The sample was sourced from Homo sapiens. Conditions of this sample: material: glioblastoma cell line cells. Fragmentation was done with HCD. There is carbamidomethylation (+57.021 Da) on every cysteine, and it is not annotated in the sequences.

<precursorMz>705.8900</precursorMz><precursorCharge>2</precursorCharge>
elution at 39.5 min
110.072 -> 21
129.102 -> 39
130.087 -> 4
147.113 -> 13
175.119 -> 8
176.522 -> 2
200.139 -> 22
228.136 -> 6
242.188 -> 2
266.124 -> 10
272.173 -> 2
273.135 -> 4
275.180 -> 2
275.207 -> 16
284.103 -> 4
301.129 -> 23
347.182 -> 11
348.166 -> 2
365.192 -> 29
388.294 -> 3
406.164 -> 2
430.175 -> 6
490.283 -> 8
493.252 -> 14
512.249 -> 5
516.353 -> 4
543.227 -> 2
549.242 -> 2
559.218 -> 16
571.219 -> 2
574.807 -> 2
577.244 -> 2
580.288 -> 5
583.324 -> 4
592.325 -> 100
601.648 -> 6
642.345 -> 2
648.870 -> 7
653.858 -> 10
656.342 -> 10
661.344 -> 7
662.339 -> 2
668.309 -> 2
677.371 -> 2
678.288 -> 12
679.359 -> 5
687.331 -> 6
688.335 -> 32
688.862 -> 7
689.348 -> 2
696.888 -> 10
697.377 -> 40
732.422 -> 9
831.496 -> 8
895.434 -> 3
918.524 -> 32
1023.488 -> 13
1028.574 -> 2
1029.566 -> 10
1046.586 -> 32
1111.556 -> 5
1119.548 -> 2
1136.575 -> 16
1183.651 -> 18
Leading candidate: NIHQSVSEQIKK, 0.99
Mods: none | Explained intensity: 74% | Cleavages seen: 10 of 11 | Precursor neutral mass: 1409.765 Da | Residues the ladder does not order: S7-E8
Annotated peaks:
| m/z | ion |
|---|---|
| 110.072 | immonium H |
| 129.102 | y1-H2O |
| 130.087 | y1-NH3 |
| 147.113 | y1 |
| 200.139 | a2 |
| 228.136 | b2 |
| 242.188 | int. IK |
| 266.124 | int. HQ |
| 275.207 | y2 |
| 347.182 | b3-H2O |
| 348.166 | b3-NH3 |
| 365.192 | b3 |
| 388.294 | y3 |
| 493.252 | b4 |
| 512.249 | b9^2+ |
| 516.353 | y4 |
| 580.288 | b5 |
| 583.324 | y10-H2O^2+ |
| 592.325 | y10^2+ |
| 648.870 | y11^2+ |
| 661.344 | b6-H2O |
| 679.359 | b6 |
| 696.888 | precursor-H2O^2+ |
| 697.377 | precursor-NH3^2+ |
| 732.422 | y6 |
| 831.496 | y7 |
| 895.434 | b8 |
| 918.524 | y8 |
| 1023.488 | b9 |
| 1028.574 | y9-H2O |
| 1029.566 | y9-NH3 |
| 1046.586 | y9 |
| 1119.548 | b10-NH3 |
| 1136.575 | b10 |
| 1183.651 | y10 |